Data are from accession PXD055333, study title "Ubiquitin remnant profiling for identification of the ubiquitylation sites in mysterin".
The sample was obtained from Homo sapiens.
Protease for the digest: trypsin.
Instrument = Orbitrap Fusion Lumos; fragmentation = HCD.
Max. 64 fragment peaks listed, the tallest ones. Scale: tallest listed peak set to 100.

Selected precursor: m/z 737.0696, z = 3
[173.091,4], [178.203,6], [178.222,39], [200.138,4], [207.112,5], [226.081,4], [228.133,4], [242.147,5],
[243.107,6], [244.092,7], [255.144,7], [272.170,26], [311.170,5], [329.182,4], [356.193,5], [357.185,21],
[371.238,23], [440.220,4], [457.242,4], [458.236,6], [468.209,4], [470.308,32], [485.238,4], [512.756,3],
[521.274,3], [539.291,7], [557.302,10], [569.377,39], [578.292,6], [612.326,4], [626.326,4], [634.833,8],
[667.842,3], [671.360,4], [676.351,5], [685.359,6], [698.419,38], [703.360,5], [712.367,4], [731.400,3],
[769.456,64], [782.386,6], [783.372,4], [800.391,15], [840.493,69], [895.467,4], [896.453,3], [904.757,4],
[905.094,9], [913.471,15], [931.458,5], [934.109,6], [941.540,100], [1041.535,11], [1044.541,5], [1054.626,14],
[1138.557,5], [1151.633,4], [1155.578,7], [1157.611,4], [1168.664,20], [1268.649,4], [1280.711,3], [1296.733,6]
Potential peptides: {"GGK[+114.0429]TVNELQNLTAAEVVVPR": "near certain"}
Modified residues: a diglycine remnant of ubiquitin on K3
Precursor mass error: +0.3 ppm
Matched intensity: 86%
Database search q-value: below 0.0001
Source protein: Insulin-like growth factor 2 mRNA-binding protein 1 (IGF2BP1, Q9NZI8)
Organism: Homo sapiens
Measured neutral mass: 2208.187 Da
Labelled peaks: int(TA) at 173.091, int(NL-CO) at 200.138, int(NE-H2O) at 226.081, int(NL) at 228.133, int(LQ) at 242.147, int(QN) at 243.107, int(NE) at 244.092, y2-NH3 at 255.144, y2 at 272.170, int(NLT-H2O) at 311.170, int(NLT) at 329.182, int(LQN) at 356.193, b3 at 357.185, y3 at 371.238, b4-H2O at 440.220, b8^2+ at 457.242, b4 at 458.236, y4 at 470.308, int(NELQ) at 485.238, b9-NH3^2+ at 512.756, b9^2+ at 521.274, b5-H2O at 539.291, b5 at 557.302, y5 at 569.377, b10^2+ at 578.292, b11-NH3^2+ at 626.326, b11^2+ at 634.833, b12-H2O^2+ at 676.351, b12^2+ at 685.359, y6 at 698.419, b13-NH3^2+ at 712.367, precursor-NH3^3+ at 731.400, y7 at 769.456, b7-H2O at 782.386, b7-NH3 at 783.372, b7 at 800.391, y8 at 840.493, b8-H2O at 895.467, b8-NH3 at 896.453, b8 at 913.471, y9 at 941.540, b9 at 1041.535, y10 at 1054.626, b10-NH3 at 1138.557, y11-NH3 at 1151.633, b10 at 1155.578, y11 at 1168.664, b11 at 1268.649, y12 at 1296.733